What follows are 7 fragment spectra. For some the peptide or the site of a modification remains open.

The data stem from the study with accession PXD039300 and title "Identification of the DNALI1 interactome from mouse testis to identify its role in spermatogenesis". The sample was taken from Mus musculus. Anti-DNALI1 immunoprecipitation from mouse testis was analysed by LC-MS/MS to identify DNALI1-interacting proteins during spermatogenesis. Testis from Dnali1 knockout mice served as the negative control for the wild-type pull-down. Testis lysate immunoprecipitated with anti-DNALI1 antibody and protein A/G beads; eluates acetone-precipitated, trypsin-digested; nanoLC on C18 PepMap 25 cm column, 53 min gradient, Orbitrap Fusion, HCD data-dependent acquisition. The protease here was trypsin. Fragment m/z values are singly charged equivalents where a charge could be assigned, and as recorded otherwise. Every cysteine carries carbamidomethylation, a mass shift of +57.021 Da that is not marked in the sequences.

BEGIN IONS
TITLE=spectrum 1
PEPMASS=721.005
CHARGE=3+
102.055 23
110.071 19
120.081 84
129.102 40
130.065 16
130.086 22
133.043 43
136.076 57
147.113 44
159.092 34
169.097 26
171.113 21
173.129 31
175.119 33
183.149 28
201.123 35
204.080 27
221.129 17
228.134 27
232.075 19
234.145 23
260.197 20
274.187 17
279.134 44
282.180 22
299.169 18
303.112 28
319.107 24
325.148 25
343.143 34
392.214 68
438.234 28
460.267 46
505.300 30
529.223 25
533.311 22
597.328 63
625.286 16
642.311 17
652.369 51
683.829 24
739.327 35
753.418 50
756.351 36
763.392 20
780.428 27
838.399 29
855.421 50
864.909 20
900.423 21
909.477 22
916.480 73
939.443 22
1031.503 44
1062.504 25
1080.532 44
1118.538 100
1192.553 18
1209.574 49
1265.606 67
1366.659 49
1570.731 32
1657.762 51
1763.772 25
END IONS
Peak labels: no ion series assigned
Call: not identified

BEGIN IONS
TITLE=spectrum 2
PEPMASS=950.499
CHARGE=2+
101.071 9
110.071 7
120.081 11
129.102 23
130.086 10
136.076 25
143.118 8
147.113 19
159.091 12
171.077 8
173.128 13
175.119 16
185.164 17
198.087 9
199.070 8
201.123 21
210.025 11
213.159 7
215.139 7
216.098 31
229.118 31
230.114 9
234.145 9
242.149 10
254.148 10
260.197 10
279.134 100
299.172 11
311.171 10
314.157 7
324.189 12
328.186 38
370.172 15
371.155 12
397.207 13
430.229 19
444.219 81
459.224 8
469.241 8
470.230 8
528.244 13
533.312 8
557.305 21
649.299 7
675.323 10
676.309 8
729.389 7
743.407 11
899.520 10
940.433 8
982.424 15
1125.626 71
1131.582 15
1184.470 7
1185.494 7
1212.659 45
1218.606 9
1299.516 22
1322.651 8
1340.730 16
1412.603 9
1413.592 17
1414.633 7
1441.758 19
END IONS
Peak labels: y4 (444.22), y11 (1125.63), y12 (1212.66), b3 (328.19), b2 (229.12), a2 (201.12), y5 (557.31), y14 (1441.76), y1 (175.12), y13 (1340.73), y7 (743.41), immonium Q (101.07), b4 (459.22)
Call: DIVMTQSPATLSVLPGDR, 0.75

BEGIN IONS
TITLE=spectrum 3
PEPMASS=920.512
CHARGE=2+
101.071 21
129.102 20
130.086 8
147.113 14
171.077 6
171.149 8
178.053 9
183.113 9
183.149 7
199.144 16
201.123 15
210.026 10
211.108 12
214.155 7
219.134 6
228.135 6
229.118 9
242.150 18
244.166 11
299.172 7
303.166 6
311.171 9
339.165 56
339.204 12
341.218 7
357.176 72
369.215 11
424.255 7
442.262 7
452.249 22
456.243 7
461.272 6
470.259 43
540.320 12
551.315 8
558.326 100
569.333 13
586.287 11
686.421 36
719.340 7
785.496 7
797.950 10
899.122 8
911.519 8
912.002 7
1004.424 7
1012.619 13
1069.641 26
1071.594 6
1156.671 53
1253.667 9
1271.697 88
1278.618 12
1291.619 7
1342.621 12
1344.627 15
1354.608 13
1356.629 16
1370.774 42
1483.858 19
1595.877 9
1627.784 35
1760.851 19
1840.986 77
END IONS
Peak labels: y6 (558.33), y14 (1271.70), b3 (357.18), b3-H2O (339.17), y13 (1156.67), b4 (470.26), y15 (1370.77), y7 (686.42), y12 (1069.64), b4-H2O (452.25), immonium Q (101.07), y1-H2O (129.10), y16 (1483.86), int(QL) (242.15), a2 (201.12), y1 (147.11), y11 (1012.62), b5 (569.33), b2-H2O (211.11), y6-H2O (540.32), y17-NH3++ (797.95), y14-H2O (1253.67), b2 (229.12), y1-NH3 (130.09), p-H2O++ (911.52), b5-H2O (551.32), y8 (785.50), int(VQL) (341.22), int(QLVD) (456.24), p-NH3++ (912.00), int(QL-CO) (214.16), y5 (461.27), int(VQ) (228.14)
Call: EVQLVDSGGGLVKPGGSLK, 0.75

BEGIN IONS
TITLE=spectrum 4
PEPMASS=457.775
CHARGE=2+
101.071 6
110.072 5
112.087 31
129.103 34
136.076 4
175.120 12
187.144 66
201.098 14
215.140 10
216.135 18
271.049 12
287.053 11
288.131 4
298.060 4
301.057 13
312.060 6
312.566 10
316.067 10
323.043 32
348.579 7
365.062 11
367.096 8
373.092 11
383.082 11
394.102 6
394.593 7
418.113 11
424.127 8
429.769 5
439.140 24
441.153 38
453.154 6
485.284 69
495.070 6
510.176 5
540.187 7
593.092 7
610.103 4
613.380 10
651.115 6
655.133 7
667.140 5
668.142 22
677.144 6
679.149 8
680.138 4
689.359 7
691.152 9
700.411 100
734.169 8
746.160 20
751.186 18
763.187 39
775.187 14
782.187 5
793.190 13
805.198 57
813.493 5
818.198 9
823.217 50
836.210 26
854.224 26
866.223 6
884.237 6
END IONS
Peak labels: y6 (700.41), y4 (485.28), a2 (187.14), immonium R-NH3 (112.09), y1 (175.12), y5 (613.38), b2 (215.14), y7 (813.49)
Call: TISKPK[Formyl]GR, 0.85
Modified residues: formylation on K6
Explained intensity: 29%
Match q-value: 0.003

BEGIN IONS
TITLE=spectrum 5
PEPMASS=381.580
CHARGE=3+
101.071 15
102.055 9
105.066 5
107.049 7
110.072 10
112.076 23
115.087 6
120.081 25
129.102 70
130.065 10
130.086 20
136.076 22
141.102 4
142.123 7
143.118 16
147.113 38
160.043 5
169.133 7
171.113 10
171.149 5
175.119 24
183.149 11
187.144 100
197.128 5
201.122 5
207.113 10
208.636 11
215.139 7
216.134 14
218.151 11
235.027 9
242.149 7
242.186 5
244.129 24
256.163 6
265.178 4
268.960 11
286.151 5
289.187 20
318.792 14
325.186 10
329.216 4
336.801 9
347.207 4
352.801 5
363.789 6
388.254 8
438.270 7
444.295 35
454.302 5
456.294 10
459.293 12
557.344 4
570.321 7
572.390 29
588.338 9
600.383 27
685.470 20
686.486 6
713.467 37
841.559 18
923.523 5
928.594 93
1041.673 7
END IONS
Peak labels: a2 (187.14), y8 (928.59), y6 (713.47), y4 (444.30), y5 (600.38), y1 (175.12), y7 (841.56), b2 (215.14), y9 (1041.67), b2-H2O (197.13), int(ISK) (329.22)
Call: TISKIK[Formyl]GLVR, 0.70; or TISK[Formyl]IKGLVR, 0.20
The site of the modification is ambiguous.

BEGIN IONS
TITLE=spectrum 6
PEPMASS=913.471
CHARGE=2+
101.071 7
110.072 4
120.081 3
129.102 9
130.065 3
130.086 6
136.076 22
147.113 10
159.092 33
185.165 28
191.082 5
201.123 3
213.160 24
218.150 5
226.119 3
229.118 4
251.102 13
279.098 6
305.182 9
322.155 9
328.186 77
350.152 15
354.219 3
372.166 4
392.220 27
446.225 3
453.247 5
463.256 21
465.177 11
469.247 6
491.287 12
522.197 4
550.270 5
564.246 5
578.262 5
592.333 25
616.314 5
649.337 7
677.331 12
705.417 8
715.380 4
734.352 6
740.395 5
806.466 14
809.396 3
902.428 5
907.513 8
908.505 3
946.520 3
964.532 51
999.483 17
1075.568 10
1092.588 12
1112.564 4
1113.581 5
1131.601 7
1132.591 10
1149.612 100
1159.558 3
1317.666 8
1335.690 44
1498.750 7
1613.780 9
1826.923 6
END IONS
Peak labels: y10 (964.53), b11 (1335.69), immonium W (159.09), y4 (392.22), y6 (592.33), immonium Y (136.08), int(YW) (350.15), y8 (806.47), int(DY-CO) (251.10), y5 (491.29), y11 (1092.59), int(DYW) (465.18), y11-NH3 (1075.57), y1 (147.11), int(YW-CO) (322.16), y3 (305.18), y1-H2O (129.10), y7 (705.42), y9 (907.51), b11-H2O (1317.67), immonium Q (101.07), b5 (734.35), int(DY) (279.10), y1-NH3 (130.09), b4 (578.26), a4 (550.27), y2 (218.15), b7-NH3 (902.43), b2 (229.12), y10-H2O (946.52), a2 (201.12)
Call: IDYWRQGTTITVSSAK, 0.75

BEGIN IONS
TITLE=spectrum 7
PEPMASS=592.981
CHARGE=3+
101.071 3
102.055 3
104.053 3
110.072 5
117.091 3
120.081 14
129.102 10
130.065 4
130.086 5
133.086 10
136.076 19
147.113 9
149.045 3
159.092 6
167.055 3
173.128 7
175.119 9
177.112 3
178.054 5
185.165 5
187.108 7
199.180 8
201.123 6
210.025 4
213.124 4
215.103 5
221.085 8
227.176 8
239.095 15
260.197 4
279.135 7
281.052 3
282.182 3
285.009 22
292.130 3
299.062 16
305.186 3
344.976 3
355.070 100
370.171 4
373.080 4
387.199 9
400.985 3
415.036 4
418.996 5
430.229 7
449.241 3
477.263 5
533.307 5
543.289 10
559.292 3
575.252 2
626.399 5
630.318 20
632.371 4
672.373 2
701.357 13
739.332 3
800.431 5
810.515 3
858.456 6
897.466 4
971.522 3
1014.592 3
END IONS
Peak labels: y6 (630.32), immonium Y (136.08), y7 (701.36), y5 (543.29), y1 (175.12), y3 (387.20), a2 (199.18), b2 (227.18), y3-NH3 (370.17), immonium M (104.05), immonium Q (101.07)
Call: LLLYQMSNLASGVPDR, 0.75; or LLIYQMSNLASGVPDR, 0.15
The I/L forms fit the peaks equally well.